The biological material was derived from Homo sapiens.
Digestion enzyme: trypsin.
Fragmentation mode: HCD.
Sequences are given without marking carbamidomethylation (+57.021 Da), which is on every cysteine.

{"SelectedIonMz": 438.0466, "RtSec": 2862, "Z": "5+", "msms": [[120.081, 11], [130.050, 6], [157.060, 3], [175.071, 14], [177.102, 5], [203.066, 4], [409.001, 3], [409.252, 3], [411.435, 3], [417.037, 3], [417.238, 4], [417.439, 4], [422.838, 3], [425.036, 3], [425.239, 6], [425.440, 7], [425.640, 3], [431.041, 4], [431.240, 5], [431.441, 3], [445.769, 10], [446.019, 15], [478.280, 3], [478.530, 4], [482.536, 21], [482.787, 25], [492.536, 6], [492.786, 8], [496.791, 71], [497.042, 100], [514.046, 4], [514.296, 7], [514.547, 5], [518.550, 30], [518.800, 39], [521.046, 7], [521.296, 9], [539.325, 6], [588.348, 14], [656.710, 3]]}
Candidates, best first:
  DSGFFLRFIRARKFNVGR - 60%
Measured neutral mass: 2185.197 Da
Ions assigned: 175.071 [a_2+], 120.081 [imm. F], 203.066 [b_2+]